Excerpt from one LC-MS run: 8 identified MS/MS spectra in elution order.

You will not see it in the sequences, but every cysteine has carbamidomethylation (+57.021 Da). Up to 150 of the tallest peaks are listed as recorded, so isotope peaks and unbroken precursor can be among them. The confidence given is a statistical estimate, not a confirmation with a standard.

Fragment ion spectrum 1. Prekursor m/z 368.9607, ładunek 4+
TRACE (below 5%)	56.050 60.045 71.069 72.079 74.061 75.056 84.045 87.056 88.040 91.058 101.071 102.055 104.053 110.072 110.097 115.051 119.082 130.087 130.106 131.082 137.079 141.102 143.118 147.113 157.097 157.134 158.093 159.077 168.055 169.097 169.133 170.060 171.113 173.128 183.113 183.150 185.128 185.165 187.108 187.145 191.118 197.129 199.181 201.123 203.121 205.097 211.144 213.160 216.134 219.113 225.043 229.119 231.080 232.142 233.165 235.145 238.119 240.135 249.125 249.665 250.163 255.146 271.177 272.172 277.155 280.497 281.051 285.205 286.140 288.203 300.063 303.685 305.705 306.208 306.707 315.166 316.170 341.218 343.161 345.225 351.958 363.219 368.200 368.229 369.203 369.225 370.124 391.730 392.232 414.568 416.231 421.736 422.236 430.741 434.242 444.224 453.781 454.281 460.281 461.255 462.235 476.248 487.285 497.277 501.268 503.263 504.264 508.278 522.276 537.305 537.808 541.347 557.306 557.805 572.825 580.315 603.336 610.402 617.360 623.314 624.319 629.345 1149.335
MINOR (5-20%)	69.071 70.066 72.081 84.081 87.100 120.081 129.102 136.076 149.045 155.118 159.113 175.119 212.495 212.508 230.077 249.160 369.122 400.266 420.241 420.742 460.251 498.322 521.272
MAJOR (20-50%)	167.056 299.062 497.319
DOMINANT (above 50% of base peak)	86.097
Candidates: {"SKTFGIGGDLPPKR": "confident, 99%"}
Mods: none; Monoisotopic mass: 1471.8147 Da; Explained intensity: 44%; Cleavages seen: 9 of 13; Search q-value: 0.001; Precursor neutral mass: 1471.814 Da
Annotated peaks: immonium L/I = 86.097, y4 = 497.319, immonium K-NH3 = 84.081, immonium P = 70.066, y8++ = 420.241, y4++ = 249.160, b5 = 521.272, immonium F = 120.081, int. GGD = 230.077, y4 13C = 498.322, y1 = 175.119, y8++ 13C = 420.742, y3 = 400.266, immonium L/I 13C = 87.100, a1 = 60.045, y7++ = 391.730, immonium T = 74.061, b5 13C = 522.276, b5-H2O = 503.263, y5++ = 305.705, int. IGGD = 343.161, y1-NH3 = 158.093, b2 = 216.134, int. GGD 13C = 231.080, y5 = 610.402, y12++ = 629.345, immonium D = 88.040, y2-H2O = 285.205, int. KTFG = 434.242, y7++ 13C = 392.232, y5++ 13C = 306.208, y4++ 13C = 249.665, y6++ = 363.219, b5-H2O 13C = 504.264, int. GDL = 286.140, immonium P 13C = 71.069, y8+++ = 280.497

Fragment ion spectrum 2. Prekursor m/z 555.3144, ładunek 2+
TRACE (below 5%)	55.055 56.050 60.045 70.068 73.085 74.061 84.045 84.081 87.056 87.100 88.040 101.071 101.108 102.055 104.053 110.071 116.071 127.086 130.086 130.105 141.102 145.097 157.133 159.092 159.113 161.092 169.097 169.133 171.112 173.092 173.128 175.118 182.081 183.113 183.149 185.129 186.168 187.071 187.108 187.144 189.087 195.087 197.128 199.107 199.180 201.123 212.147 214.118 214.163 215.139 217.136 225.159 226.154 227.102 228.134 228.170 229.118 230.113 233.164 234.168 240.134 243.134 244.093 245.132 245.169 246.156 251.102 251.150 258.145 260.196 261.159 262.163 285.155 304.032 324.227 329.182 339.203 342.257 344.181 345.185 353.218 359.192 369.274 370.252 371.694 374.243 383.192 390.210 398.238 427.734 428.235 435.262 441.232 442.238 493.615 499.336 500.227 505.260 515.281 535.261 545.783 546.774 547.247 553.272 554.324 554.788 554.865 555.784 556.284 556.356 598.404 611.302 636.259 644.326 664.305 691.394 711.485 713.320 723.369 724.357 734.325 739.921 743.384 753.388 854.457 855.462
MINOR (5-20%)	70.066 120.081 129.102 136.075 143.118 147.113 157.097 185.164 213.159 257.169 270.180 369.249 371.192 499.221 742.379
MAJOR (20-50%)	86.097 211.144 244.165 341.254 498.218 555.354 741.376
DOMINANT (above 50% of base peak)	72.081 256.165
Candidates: {"VGVIPEGVDPK": "confident, 99%"}
Mods: none; Monoisotopic mass: 1108.6128 Da; Explained intensity: 75%; Cleavages seen: 8 of 10; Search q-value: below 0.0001; Precursor neutral mass: 1108.614 Da
Annotated peaks: b3 = 256.165, immonium V = 72.081, immonium L/I = 86.097, y7 = 741.376, y2 = 244.165, a4 = 341.254, int. PEGVD = 498.218, int. IP = 211.144, b4 = 369.249, y7 13C = 742.379, immonium P = 70.066, b2 = 157.097, a2 = 129.102, b3 13C = 257.169, int. VI = 213.159, int. VI-CO = 185.164, y7++ = 371.192, int. GVI = 270.180, y1 = 147.113, int. PEGVD 13C = 499.221, immonium K-NH3 = 84.081, a4 13C = 342.257, y5 = 515.281, int. IP-CO = 183.149, y2-H2O = 226.154, y4-NH3 = 441.232, y2 13C = 245.169, immonium E = 102.055, y3 = 359.192, int. IP 13C = 212.147, y8 = 854.457, immonium L/I 13C = 87.100, int. PE = 227.102, y8++ = 427.734, immonium V 13C = 73.085, b4 13C = 370.252, y7++ 13C = 371.694, y4-NH3 13C = 442.238, a3 = 228.170, immonium E-H2O = 84.045, y7 13C2 = 743.384, y1-NH3 = 130.086, y5++ = 258.145, immonium D = 88.040, int. PEGV = 383.192, y6 = 644.326, y7-H2O = 723.369, int. PE-CO = 199.107, int. VI 13C = 214.163, y8 13C = 855.462, y7-NH3 = 724.357, immonium K = 101.108, int. EG = 187.071, int. VI-CO 13C = 186.168, y8++ 13C = 428.235, int. PEGVD 13C2 = 500.227, a2 13C = 130.105

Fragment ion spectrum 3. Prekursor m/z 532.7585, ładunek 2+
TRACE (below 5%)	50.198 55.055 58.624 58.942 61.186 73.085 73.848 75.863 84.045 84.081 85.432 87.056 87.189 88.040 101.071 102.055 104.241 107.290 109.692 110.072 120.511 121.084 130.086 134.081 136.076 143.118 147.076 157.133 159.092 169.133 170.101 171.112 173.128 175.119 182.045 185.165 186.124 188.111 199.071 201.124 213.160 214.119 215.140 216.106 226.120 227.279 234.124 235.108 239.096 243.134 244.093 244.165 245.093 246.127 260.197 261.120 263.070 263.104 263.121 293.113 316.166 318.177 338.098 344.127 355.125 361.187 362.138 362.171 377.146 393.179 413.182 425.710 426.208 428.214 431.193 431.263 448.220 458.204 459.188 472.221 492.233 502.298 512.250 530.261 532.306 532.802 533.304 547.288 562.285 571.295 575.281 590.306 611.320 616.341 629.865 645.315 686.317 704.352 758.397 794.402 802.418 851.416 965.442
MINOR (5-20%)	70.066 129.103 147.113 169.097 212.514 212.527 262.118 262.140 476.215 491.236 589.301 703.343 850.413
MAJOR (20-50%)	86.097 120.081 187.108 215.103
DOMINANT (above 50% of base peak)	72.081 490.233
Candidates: {"VDFNVPMDK": "confident, 99%"}
Mods: none; Monoisotopic mass: 1063.5008 Da; Explained intensity: 71%; Cleavages seen: 8 of 8; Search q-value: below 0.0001; Precursor neutral mass: 1063.502 Da
Annotated peaks: immonium V = 72.081, y4 = 490.233, b2 = 215.103, immonium F = 120.081, a2 = 187.108, y5 = 589.301, y4 13C = 491.236, int. FN = 262.118, y6 = 703.343, y2 = 262.140, b4 = 476.215, y7 = 850.413, y1 = 147.113, y1-H2O = 129.103, immonium P = 70.066, b5 = 575.281, int. DFN = 377.146, int. PMD = 344.127, y3 = 393.179, y4-H2O = 472.221, b2 13C = 216.106, b3 = 362.171, int. FNV = 361.187, int. DF-CO = 235.108, immonium V 13C = 73.085, a5 = 547.288, immonium F 13C = 121.084, immonium K-NH3 = 84.081, y5 13C = 590.306, immonium D = 88.040, y8 = 965.442, a4 = 448.220, b4-NH3 = 459.188, int. FN-CO = 234.124, y1-NH3 = 130.086, y7 13C = 851.416, y6 13C = 704.352, a2 13C = 188.111, b4-H2O = 458.204, int. NV = 214.119, int. DF = 263.104, immonium N = 87.056, int. NV-CO = 186.124, y7++ 13C = 426.208, y7++ = 425.710, y5-H2O = 571.295, y6-NH3 = 686.317

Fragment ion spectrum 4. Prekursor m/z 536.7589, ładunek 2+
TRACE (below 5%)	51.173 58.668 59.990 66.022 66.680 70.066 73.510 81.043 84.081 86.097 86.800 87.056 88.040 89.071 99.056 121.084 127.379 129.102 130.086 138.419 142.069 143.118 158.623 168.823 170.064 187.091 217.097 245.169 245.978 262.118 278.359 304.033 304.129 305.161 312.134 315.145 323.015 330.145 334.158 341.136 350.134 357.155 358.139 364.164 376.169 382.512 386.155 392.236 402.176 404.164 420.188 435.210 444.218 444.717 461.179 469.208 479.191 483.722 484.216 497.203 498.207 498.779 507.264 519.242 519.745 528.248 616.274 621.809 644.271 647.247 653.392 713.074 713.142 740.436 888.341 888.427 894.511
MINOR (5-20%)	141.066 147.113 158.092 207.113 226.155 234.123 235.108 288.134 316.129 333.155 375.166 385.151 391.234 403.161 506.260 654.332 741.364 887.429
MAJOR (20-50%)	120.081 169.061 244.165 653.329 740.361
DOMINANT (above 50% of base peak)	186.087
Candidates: {"ANFSFDFPK": "confident, 99%"}
Mods: none; Monoisotopic mass: 1071.5025 Da; Explained intensity: 80%; Cleavages seen: 7 of 8; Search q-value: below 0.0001; Precursor neutral mass: 1071.503 Da
Annotated peaks: b2 = 186.087, y2 = 244.165, immonium F = 120.081, b2-NH3 = 169.061, y5 = 653.329, y6 = 740.361, y3 = 391.234, y4 = 506.260, a2 = 158.092, y5 13C = 654.332, int. NF-CO = 234.123, y7 = 887.429, y6 13C = 741.364, b4-NH3 = 403.161, y1 = 147.113, b3 = 333.155, int. FS = 235.108, y2-H2O = 226.155, b3-NH3 = 316.129, int. FS-CO = 207.113, immonium P = 70.066, b2 13C = 187.091, y2 13C = 245.169, y7 13C = 888.427, y1-H2O = 129.102, int. SFD = 350.134, int. NF = 262.118, int. FSFD = 497.203, y3 13C = 392.236, y7++ = 444.218, immonium D = 88.040, immonium N = 87.056, a3 = 305.161, b4 = 420.188, b4-NH3 13C = 404.164, y4 13C = 507.264, immonium K-NH3 = 84.081, b2-NH3 13C = 170.064, immonium F 13C = 121.084, b3 13C = 334.158, p-NH3++ = 528.248, int. FS-H2O = 217.097, y1-NH3 = 130.086, b4-H2O = 402.176, b3-H2O = 315.145, y7-H2O++ = 435.210, y7++ 13C = 444.717, int. FSFD 13C = 498.207

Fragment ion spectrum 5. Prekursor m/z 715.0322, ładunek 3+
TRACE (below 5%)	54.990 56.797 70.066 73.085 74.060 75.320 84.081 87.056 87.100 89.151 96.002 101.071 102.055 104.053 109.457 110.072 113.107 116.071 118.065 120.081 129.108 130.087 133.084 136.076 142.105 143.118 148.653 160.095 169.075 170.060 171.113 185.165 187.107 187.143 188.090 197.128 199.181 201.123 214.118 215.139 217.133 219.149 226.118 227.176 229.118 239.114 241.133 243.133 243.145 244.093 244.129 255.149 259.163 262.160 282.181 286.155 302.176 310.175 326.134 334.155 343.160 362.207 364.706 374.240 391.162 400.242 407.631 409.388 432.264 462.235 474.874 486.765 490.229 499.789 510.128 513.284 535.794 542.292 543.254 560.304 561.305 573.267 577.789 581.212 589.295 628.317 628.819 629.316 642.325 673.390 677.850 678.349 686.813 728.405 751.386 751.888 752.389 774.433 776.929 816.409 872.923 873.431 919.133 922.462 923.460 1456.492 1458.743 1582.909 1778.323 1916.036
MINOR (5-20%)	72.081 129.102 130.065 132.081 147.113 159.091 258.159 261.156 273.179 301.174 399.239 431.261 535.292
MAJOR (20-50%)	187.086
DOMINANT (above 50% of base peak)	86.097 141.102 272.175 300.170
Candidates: {"LWVNEFVTHNETLEGINK": "confident, 99%"}
Mods: none; Monoisotopic mass: 2142.0746 Da; Explained intensity: 70%; Cleavages seen: 14 of 17; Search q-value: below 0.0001; Precursor neutral mass: 2142.075 Da
Annotated peaks: b2 = 300.170, immonium L/I = 86.097, a2 = 272.175, b2 13C = 301.174, y2 = 261.156, immonium W = 159.091, immonium V = 72.081, y4 = 431.261, a2 13C = 273.179, y1-H2O = 129.102, int. WV-CO = 258.159, b3 = 399.239, y1 = 147.113, immonium L/I 13C = 87.100, int. VNEF = 490.229, int. NEF = 391.162, int. NE = 244.093, y5 = 560.304, immonium F = 120.081, int. VNE = 343.160, int. VN = 214.118, y11++ = 628.317, y16++ = 922.462, y13++ = 751.386, y5 13C = 561.305, y15++ = 872.923, y13++ 13C = 751.888, y15++ 13C = 873.431, immonium H = 110.072, int. WV = 286.155, y2-NH3 = 244.129, y13++ 13C2 = 752.389, int. TL = 215.139, immonium K-NH3 = 84.081, y4 13C = 432.264, immonium N = 87.056, y1-NH3 = 130.087, b3 13C = 400.242, y12++ = 677.850, y7 = 774.433, b4 = 513.284, int. TH = 239.114, y1++ = 74.060, b5 = 642.325, y6 = 673.390, y2-H2O = 243.145, immonium W 13C = 160.095, y11++ 13C = 628.819, b2 13C2 = 302.176, y10++ = 577.789, y2 13C = 262.160, int. TL-CO = 187.143, y12++ 13C = 678.349, int. LE = 243.133, int. WV-CO 13C = 259.163, y3 = 374.240, int. TL-H2O = 197.128, int. GI = 171.113, immonium E = 102.055, int. VT = 201.123, int. GI-CO = 143.118, y5-H2O = 542.292, y11++ 13C2 = 629.316, immonium V 13C = 73.085

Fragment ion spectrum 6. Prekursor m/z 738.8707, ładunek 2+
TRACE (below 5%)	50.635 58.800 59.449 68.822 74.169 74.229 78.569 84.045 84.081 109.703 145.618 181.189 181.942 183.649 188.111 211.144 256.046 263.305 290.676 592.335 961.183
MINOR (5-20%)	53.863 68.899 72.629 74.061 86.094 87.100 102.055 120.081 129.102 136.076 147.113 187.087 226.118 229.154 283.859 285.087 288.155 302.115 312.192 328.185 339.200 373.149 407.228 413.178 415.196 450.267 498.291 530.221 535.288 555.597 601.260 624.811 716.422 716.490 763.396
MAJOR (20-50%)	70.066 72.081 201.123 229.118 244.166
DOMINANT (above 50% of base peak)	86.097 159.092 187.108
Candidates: {"DLWDAIEVGAYPK": "confident, 99%"}
Mods: none; Monoisotopic mass: 1475.7296 Da; Explained intensity: 61%; Cleavages seen: 9 of 12; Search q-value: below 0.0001; Precursor neutral mass: 1475.727 Da
Annotated peaks: immonium L/I = 86.097, immonium W = 159.092, immonium V = 72.081, a2 = 201.123, y2 = 244.166, immonium P = 70.066, b2 = 229.118, y5 = 535.288, y1 = 147.113, y3 = 407.228, b5 = 601.260, y7 = 763.396, y1-H2O = 129.102, int. WD = 302.115, immonium Y = 136.076, b4 = 530.221, immonium E = 102.055, immonium L/I 13C = 87.100, int. WDA = 373.149, b3 = 415.196, y11++ = 624.811, immonium E-H2O = 84.045, immonium K-NH3 = 84.081

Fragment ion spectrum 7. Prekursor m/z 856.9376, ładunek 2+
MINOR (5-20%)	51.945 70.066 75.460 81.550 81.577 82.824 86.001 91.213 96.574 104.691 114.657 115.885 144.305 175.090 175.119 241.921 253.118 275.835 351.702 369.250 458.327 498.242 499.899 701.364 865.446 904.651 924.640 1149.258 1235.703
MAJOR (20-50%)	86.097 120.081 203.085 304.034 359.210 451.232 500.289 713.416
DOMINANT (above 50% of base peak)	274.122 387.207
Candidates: {"AMAILNSFVSDIFER": "confident, 99%"}
Mods: none; Monoisotopic mass: 1711.8603 Da; Explained intensity: 57%; Cleavages seen: 8 of 14; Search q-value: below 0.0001; Precursor neutral mass: 1711.861 Da
Annotated peaks: b3 = 274.122, b4 = 387.207, a4 = 359.210, immonium L/I = 86.097, b5 = 500.289, b2 = 203.085, y3 = 451.232, immonium F = 120.081, y1 = 175.119, y7 = 865.446, a2 = 175.090, b7 = 701.364, y8-NH3++ = 498.242

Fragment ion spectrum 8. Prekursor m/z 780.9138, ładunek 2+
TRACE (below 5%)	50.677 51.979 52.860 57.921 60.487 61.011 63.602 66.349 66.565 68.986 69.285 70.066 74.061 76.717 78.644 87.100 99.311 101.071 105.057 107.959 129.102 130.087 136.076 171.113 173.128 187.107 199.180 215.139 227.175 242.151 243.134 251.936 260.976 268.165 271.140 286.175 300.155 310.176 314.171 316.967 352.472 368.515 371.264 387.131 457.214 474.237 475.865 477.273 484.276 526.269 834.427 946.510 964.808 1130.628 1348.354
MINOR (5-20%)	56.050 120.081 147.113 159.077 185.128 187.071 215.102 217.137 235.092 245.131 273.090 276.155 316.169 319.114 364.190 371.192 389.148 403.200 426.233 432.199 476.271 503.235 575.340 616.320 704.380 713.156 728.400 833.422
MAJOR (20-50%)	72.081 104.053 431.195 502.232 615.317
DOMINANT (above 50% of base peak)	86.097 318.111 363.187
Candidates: {"DAMIALIEEVLSEK": "confident, 99%"}
Mods: none; Monoisotopic mass: 1559.8117 Da; Explained intensity: 75%; Cleavages seen: 12 of 13; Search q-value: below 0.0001; Precursor neutral mass: 1559.813 Da
Annotated peaks: b3 = 318.111, y3 = 363.187, immonium L/I = 86.097, immonium M = 104.053, b5 = 502.232, b4 = 431.195, b6 = 615.317, immonium V = 72.081, b2 = 187.071, y4 = 476.271, y7 = 833.422, y1 = 147.113, b3 13C = 319.114, y6 = 704.380, y5 = 575.340, b4 13C = 432.199, b6 13C = 616.320, int. AMI = 316.169, y3 13C = 364.190, b5 13C = 503.235, a4 = 403.200, int. MI = 245.131, int. IA = 185.128, b7 = 728.400, int. MI-CO = 217.137, y2 = 276.155, a2 = 159.077, y1-NH3 = 130.087, y4 13C = 477.273, y7 13C = 834.427, int. IE-CO = 215.139, y8 = 946.510, a5 = 474.237, y10 = 1130.628, y1-H2O = 129.102, immonium L/I 13C = 87.100, int. IE = 243.134, int. LI = 227.175, int. LI-CO = 199.180, immonium M 13C = 105.057

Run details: Origin (species): Cryptococcus neoformans VNI. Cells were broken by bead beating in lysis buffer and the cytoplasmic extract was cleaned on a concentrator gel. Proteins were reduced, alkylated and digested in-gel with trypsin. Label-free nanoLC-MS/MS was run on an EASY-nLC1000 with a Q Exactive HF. Conditions of this sample: strain: clinical isolate 2807 (VNI); material: cytoplasmic protein extract of yeast cells; medium: minimal medium. Digestion was done with trypsin. Recorded on Q Exactive HF.